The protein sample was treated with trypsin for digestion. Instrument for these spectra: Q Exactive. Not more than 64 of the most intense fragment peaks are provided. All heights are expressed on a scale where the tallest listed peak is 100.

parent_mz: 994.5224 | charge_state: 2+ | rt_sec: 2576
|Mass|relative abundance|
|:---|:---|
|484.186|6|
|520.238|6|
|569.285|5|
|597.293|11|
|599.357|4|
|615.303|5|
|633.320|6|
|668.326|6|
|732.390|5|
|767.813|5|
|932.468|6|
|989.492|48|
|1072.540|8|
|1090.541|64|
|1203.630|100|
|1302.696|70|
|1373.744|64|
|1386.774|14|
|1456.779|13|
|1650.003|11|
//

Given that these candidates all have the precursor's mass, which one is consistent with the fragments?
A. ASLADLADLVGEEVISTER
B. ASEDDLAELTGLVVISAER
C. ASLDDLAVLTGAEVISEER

Option C. Matched b and y ions per candidate: 0 for A, 0 for B and 10 for C.

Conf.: 0.90
Peak annotations: y4+ 520.238, b6-H2O+ 597.293, b6+ 615.303, y5+ 633.320, b7-H2O+ 668.326, y6+ 732.390, y8+ 932.468, y9+ 989.492, y10-H2O+ 1072.540, y10+ 1090.541, y11+ 1203.630, y12+ 1302.696, y13+ 1373.744